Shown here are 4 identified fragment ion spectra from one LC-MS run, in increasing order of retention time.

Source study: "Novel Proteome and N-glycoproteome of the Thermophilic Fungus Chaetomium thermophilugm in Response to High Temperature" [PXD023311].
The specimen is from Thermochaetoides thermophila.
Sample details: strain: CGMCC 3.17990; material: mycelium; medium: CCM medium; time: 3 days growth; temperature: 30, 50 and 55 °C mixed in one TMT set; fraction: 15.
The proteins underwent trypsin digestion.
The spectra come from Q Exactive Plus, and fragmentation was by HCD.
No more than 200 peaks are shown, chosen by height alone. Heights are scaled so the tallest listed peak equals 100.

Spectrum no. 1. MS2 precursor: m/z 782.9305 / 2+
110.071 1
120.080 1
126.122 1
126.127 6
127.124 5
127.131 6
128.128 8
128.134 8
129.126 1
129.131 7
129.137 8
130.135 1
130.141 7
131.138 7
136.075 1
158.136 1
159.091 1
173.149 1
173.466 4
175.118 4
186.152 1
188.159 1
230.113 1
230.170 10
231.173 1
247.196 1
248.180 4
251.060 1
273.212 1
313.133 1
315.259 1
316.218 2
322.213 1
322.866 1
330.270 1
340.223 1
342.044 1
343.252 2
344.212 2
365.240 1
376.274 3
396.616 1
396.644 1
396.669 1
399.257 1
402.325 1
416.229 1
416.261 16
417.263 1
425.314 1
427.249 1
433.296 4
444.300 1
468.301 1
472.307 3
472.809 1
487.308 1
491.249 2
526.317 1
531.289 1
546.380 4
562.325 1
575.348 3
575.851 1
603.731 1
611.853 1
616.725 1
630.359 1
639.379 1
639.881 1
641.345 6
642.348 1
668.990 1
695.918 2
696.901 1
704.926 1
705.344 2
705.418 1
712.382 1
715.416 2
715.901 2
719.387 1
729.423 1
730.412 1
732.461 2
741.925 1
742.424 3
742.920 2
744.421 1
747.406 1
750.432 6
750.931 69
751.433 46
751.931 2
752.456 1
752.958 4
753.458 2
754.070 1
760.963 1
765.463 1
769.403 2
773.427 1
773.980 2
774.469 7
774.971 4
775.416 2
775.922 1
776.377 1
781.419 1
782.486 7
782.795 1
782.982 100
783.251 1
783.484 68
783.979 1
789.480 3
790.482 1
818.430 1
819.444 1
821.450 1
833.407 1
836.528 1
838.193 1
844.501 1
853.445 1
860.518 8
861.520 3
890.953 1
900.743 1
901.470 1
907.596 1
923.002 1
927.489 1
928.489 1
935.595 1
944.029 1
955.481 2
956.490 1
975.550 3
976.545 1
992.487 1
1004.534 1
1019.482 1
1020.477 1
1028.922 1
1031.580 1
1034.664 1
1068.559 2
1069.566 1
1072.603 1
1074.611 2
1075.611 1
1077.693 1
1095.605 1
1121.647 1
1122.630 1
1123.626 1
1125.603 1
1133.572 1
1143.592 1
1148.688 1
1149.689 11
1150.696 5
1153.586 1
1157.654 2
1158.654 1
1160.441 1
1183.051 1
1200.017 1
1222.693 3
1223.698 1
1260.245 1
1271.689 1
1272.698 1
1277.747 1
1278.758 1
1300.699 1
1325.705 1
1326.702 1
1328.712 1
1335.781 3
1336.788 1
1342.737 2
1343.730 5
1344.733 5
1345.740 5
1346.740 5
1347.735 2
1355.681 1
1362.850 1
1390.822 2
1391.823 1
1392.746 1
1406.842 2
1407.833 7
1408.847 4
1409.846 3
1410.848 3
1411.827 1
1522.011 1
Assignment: [TMT6plex]-NM[Oxidation]VDAGWLGK[TMT6plex], probability 0.90
Fragment assignments:
376.274: y1 +K[TMT6plex]
433.296: y2 +G
546.380: y3 +L
732.461: y4 +W
789.480: y5 +G
860.518: y6 +A
975.550: y7 +D
1074.611: y8 +V
344.212: b1 +[TMT6plex]-N
491.249: b2 +M[Oxidation]
705.344: b4 +VD
776.377: b5 +A
833.407: b6 +G
1019.482: b7 +W
1157.654: y9-64
427.249: b2-64
526.317: b3-64
641.345: b4-64
712.382: b5-64
769.403: b6-64
955.481: b7-64
1068.559: b8-64
316.218: a1
562.325: a3
750.931: p-64^2
159.091: Imm-W
230.170: whole tag
126.122: reporter ion
126.127: reporter ion
127.124: reporter ion
127.131: reporter ion
128.128: reporter ion
128.134: reporter ion
129.126: reporter ion
129.131: reporter ion
129.137: reporter ion
130.135: reporter ion
130.141: reporter ion
131.138: reporter ion
231.173: whole tag M+1
642.348: b4-64 M+1
751.433: p-64^2 M+1
751.931: p-64^2 M+2
790.482: y5 M+1
861.520: y6 M+1
956.490: b7-64 M+1
976.545: y7 M+1
1020.477: b7 M+1
1069.566: b8-64 M+1
1075.611: y8 M+1
1158.654: y9-64 M+1

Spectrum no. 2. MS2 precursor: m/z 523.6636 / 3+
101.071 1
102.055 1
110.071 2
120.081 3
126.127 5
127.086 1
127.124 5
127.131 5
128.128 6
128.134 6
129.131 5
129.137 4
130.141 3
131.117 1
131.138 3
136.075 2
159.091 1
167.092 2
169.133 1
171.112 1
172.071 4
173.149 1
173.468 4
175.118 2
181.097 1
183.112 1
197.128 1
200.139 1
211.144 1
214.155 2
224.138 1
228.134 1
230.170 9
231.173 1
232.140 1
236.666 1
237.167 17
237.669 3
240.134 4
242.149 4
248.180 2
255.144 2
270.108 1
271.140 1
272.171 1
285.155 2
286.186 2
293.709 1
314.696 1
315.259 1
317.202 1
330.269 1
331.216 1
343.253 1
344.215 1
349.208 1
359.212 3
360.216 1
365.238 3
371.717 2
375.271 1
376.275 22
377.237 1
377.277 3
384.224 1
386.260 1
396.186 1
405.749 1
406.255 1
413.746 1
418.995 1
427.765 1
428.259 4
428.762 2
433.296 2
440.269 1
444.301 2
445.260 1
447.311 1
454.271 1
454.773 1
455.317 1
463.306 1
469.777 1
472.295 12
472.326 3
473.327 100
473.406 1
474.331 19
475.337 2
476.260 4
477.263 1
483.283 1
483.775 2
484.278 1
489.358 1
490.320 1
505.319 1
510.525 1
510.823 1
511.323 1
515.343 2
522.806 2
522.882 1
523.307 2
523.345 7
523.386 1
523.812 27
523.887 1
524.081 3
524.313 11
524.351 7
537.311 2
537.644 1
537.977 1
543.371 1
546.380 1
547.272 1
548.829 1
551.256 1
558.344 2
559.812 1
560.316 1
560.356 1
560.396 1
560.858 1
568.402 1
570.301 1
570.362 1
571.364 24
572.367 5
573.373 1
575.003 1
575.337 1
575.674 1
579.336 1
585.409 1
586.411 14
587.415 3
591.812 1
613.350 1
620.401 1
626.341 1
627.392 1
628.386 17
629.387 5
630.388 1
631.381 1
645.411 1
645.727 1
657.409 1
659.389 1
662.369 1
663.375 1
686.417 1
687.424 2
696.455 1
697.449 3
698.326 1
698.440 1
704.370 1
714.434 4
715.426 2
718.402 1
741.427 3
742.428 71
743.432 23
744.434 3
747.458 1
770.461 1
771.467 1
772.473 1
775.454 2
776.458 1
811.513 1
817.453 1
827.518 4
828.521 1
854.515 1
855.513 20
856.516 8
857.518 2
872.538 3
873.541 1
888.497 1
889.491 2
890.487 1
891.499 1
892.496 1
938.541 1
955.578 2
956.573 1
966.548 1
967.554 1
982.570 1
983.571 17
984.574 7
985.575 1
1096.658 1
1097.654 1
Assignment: [TMT6plex]-EIVGNLQLPK[TMT6plex], probability 0.99
Fragment assignments:
376.275: y1 +K[TMT6plex]
473.327: y2 +P
237.167: y2^2
586.411: y3 +L
293.709: y3^2
359.212: b1 +[TMT6plex]-E
472.295: b2 +I
571.364: b3 +V
628.386: b4 +G
742.428: b5 +N
855.513: b6 +L
983.571: b7 +Q
1096.658: b8 +L
455.317: y2-18
568.402: y3-18
696.455: y4-18
697.449: y4-17
966.548: b7-17
331.216: a1
444.301: a2
543.371: a3
714.434: a5
827.518: a6
955.578: a7
172.071: int GN
200.139: int NL-28
211.144: int LP
214.155: int LQ-28
228.134: int NL
242.149: int LQ
271.140: int VGN
285.155: int GNL
384.224: int IVGN
101.071: Imm-Q
102.055: Imm-E
230.170: whole tag
126.127: reporter ion
127.124: reporter ion
127.131: reporter ion
128.128: reporter ion
128.134: reporter ion
129.131: reporter ion
129.137: reporter ion
130.141: reporter ion
131.138: reporter ion
231.173: whole tag M+1
237.669: y2^2 M+1
360.216: b1 M+1
377.277: y1 M+1
474.331: y2 M+1
475.337: y2 M+2
572.367: b3 M+1
573.373: b3 M+2
587.415: y3 M+1
629.387: b4 M+1
630.388: b4 M+2
743.432: b5 M+1
744.434: b5 M+2
828.521: a6 M+1
856.516: b6 M+1
857.518: b6 M+2
967.554: b7-17 M+1
984.574: b7 M+1
985.575: b7 M+2
1097.654: b8 M+1

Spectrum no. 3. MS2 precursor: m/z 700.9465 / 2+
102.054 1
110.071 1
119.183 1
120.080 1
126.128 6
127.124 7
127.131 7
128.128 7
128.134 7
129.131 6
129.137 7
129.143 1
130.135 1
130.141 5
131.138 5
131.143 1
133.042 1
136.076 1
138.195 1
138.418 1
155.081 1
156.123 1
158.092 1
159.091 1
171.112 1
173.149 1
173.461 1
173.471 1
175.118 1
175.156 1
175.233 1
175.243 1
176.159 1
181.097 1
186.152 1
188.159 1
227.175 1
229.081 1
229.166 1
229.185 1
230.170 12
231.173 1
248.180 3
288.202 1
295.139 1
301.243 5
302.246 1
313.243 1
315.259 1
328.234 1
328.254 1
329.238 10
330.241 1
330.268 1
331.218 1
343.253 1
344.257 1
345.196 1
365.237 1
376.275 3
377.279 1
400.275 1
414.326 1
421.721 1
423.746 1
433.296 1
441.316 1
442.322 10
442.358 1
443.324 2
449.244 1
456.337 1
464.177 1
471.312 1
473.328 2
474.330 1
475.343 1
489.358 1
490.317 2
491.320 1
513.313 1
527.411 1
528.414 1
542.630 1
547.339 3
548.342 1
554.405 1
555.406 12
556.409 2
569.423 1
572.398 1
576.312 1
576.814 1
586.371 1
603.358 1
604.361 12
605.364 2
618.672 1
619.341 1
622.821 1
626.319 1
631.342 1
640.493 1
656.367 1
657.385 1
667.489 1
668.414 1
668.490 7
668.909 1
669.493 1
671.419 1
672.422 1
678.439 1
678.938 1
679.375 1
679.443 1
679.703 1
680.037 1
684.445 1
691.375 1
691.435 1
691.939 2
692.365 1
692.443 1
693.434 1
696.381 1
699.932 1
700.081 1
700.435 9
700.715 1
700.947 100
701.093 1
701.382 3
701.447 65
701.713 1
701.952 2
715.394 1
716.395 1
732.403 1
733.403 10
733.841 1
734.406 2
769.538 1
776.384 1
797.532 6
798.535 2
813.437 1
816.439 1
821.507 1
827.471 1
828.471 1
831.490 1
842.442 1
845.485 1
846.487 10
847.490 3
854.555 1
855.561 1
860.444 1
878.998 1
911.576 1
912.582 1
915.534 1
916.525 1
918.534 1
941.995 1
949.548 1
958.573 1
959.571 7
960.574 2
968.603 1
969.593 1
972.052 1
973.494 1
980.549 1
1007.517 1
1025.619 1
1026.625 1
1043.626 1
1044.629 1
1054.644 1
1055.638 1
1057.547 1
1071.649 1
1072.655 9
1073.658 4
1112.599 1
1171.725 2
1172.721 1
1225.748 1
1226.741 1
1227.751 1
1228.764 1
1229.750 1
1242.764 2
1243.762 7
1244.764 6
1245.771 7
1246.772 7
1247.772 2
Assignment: [TMT6plex]-VLLLEGGGGK[TMT6plex], probability 0.99
Fragment assignments:
376.275: y1 +K[TMT6plex]
433.296: y2 +G
490.317: y3 +G
547.339: y4 +G
604.361: y5 +G
733.403: y6 +E
846.487: y7 +L
423.746: y7^2
959.571: y8 +L
1072.655: y9 +L
329.238: b1 +[TMT6plex]-V
442.322: b2 +L
555.406: b3 +L
668.490: b4 +L
797.532: b5 +E
854.555: b6 +G
911.576: b7 +G
968.603: b8 +G
1025.619: b9 +G
715.394: y6-18
828.471: y7-18
1054.644: y9-18
301.243: a1
414.326: a2
527.411: a3
640.493: a4
769.538: a5
691.939: p-18^2
700.947: p^2
227.175: int LL
102.054: Imm-E
230.170: whole tag
126.128: reporter ion
127.124: reporter ion
127.131: reporter ion
128.128: reporter ion
128.134: reporter ion
129.131: reporter ion
129.137: reporter ion
129.143: reporter ion
130.135: reporter ion
130.141: reporter ion
131.138: reporter ion
131.143: reporter ion
231.173: whole tag M+1
302.246: a1 M+1
330.241: b1 M+1
377.279: y1 M+1
443.324: b2 M+1
491.320: y3 M+1
528.414: a3 M+1
548.342: y4 M+1
556.409: b3 M+1
605.364: y5 M+1
669.493: b4 M+1
692.443: p-18^2 M+1
701.447: p^2 M+1
701.952: p^2 M+2
716.395: y6-18 M+1
734.406: y6 M+1
798.535: b5 M+1
847.490: y7 M+1
855.561: b6 M+1
912.582: b7 M+1
960.574: y8 M+1
1026.625: b9 M+1
1055.638: y9-18 M+1
1073.658: y9 M+1

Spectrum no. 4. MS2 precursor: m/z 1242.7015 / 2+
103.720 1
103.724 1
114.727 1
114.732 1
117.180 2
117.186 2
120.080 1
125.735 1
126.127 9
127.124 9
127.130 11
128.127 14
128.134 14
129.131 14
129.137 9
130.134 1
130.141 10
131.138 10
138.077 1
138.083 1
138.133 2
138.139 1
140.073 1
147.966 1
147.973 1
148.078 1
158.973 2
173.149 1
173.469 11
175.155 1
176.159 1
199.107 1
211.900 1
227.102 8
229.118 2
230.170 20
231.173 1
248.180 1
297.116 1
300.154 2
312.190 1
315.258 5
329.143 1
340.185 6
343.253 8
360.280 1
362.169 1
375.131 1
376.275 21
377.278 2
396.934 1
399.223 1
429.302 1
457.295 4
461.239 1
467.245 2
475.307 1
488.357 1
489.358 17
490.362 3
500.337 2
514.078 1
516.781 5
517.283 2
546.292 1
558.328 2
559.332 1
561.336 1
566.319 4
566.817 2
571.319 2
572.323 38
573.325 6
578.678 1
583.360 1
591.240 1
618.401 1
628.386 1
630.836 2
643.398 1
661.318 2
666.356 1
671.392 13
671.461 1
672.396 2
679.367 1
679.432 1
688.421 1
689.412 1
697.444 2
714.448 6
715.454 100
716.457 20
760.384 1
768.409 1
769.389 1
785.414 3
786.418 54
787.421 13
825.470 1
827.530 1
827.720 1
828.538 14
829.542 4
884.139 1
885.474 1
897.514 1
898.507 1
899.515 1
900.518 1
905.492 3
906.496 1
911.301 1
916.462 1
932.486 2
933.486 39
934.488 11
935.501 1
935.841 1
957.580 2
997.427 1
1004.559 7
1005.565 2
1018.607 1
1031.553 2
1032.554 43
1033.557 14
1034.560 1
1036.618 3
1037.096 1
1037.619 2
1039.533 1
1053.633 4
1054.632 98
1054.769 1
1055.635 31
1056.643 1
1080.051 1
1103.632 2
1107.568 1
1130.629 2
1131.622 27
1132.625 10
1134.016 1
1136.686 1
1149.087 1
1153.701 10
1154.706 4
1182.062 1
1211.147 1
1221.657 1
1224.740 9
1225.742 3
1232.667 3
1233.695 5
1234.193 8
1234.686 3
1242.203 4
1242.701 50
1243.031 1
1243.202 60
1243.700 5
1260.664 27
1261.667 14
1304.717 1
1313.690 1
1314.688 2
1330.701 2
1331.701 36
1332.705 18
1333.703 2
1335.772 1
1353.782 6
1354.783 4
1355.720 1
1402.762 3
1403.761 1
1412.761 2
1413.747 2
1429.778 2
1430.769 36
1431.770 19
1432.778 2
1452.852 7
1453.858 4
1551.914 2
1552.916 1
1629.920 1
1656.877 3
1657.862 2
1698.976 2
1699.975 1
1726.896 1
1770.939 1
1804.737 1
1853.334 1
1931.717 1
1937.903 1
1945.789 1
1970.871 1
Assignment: [TMT6plex]-LNDVDFVVEAVPEIPELK[TMT6plex], probability 0.99
Fragment assignments:
376.275: y1 +K[TMT6plex]
489.358: y2 +L
618.401: y3 +E
715.454: y4 +P
828.538: y5 +I
957.580: y6 +E
1054.632: y7 +P
1153.701: y8 +V
1224.740: y9 +A
1353.782: y10 +E
1452.852: y11 +V
1551.914: y12 +V
1698.976: y13 +F
343.253: b1 +[TMT6plex]-L
457.295: b2 +N
572.323: b3 +D
671.392: b4 +V
786.418: b5 +D
933.486: b6 +F
1032.554: b7 +V
1131.622: b8 +V
1260.664: b9 +E
1331.701: b10 +A
1430.769: b11 +V
1656.877: b13 +PE
697.444: y4-18
1036.618: y7-18
1335.772: y10-18
768.409: b5-18
769.389: b5-17
916.462: b6-17
1313.690: b10-18
1412.761: b11-18
1413.747: b11-17
315.258: a1
429.302: a2
643.398: a4
905.492: a6
1004.559: a7
1103.632: a8
1232.667: a9
1233.695: p-18^2
1242.701: p^2
199.107: int PE-28
227.102: int PE
229.118: int VE
300.154: int VEA
329.143: int NDV
340.185: int PEI
362.169: int VDF
399.223: int VVEA
461.239: int VDFV
679.367: int PEIPEL
120.080: Imm-F
230.170: whole tag
126.127: reporter ion
127.124: reporter ion
127.130: reporter ion
128.127: reporter ion
128.134: reporter ion
129.131: reporter ion
129.137: reporter ion
130.134: reporter ion
130.141: reporter ion
131.138: reporter ion
231.173: whole tag M+1
377.278: y1 M+1
490.362: y2 M+1
573.325: b3 M+1
672.396: b4 M+1
716.457: y4 M+1
787.421: b5 M+1
829.542: y5 M+1
906.496: a6 M+1
934.488: b6 M+1
1005.565: a7 M+1
1033.557: b7 M+1
1034.560: b7 M+2
1037.619: y7-18 M+1
1055.635: y7 M+1
1056.643: y7 M+2
1132.625: b8 M+1
1154.706: y8 M+1
1225.742: y9 M+1
1234.193: p-18^2 M+1
1234.686: p-18^2 M+2
1243.202: p^2 M+1
1243.700: p^2 M+2
1261.667: b9 M+1
1332.705: b10 M+1
1333.703: b10 M+2
1354.783: y10 M+1
1431.770: b11 M+1
1432.778: b11 M+2
1453.858: y11 M+1
1552.916: y12 M+1
1699.975: y13 M+1